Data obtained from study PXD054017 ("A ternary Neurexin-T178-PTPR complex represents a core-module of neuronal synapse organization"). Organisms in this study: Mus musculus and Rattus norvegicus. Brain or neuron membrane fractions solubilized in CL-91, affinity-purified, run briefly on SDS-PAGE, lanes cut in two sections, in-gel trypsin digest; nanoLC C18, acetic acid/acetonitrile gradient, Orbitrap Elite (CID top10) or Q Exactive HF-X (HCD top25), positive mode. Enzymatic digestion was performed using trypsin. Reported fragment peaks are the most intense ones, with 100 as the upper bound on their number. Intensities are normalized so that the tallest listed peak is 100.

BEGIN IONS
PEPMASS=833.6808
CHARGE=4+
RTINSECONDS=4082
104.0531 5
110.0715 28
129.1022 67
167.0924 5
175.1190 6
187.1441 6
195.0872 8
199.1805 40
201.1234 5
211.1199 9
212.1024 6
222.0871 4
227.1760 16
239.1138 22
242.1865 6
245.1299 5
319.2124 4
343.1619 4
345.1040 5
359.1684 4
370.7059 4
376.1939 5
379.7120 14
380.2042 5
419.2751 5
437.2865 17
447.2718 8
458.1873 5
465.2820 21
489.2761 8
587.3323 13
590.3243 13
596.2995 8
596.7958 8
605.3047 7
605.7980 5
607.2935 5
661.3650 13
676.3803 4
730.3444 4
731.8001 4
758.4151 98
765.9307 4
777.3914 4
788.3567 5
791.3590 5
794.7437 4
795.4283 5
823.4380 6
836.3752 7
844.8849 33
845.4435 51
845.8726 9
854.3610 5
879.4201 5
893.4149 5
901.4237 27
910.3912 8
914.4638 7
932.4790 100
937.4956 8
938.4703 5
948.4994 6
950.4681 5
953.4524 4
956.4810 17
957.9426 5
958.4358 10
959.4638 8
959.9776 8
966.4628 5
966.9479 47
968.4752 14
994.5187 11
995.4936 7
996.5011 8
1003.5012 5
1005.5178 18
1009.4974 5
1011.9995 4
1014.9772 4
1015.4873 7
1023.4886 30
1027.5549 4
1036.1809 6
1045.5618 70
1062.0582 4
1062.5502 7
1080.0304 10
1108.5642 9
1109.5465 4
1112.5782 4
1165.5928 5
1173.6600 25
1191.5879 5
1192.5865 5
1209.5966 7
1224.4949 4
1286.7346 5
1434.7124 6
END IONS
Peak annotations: {"175.1190": "y1 +R", "376.1939": "y3 +NS", "489.2761": "y4 +L", "590.3243": "y5 +T", "661.3650": "y6 +A", "758.4151": "y7 +P", "379.7120": "y7++", "845.4435": "y8 +S", "932.4790": "y9 +S", "1045.5618": "y10 +L", "1173.6600": "y11 +K", "587.3323": "y11++", "1286.7346": "y12 +I", "765.9307": "y14++ +ML", "1005.5178": "y18++", "1062.0582": "y19++ +L", "1112.5782": "y20++ +T", "956.4810": "y26+++", "227.1760": "b2 +II", "465.2820": "b4 +TH", "676.3803": "b6 +PN", "823.4380": "b7 +F", "937.4956": "b8 +N", "994.5187": "b9 +G", "1108.5642": "b10 +N", "1209.5966": "b11 +T", "605.3047": "b11++", "730.3444": "b13++ +LD[+21.9819]", "844.8849": "b15++ +ND", "901.4237": "b16++ +I", "966.9479": "b17++ +M", "1023.4886": "b18++ +L", "1080.0304": "b19++ +I", "359.1684": "y3-NH3", "370.7059": "y7-H2O++", "914.4638": "y9-H2O", "1027.5549": "y10-H2O", "996.5011": "y18-H2O++", "447.2718": "b4-H2O", "1191.5879": "b11-H2O", "1192.5865": "b11-NH3", "596.2995": "b11-H2O++", "596.7958": "b11-NH3++", "836.3752": "b15-NH3++", "957.9426": "b17-H2O++", "958.4358": "b17-NH3++", "1014.9772": "b18-NH3++", "199.1805": "a2", "437.2865": "a4", "201.1234": "internal-LS", "211.1199": "internal-TH-CO", "212.1024": "internal-PN", "239.1138": "internal-TH", "242.1865": "internal-IK", "245.1299": "internal-IM", "343.1619": "internal-NDI", "104.0531": "immonium M", "110.0715": "immonium H", "1015.4873": "b18-NH3++ iso1"}
Best hit: IITHPNFNGNTLDNDIMLIKLSSPATLNSR and a sodium ion in place of a proton (+21.982 Da), position not fixed by the fragments [fairly confident]
Protein match: Trypsin (P00761); Position in protein: 78-107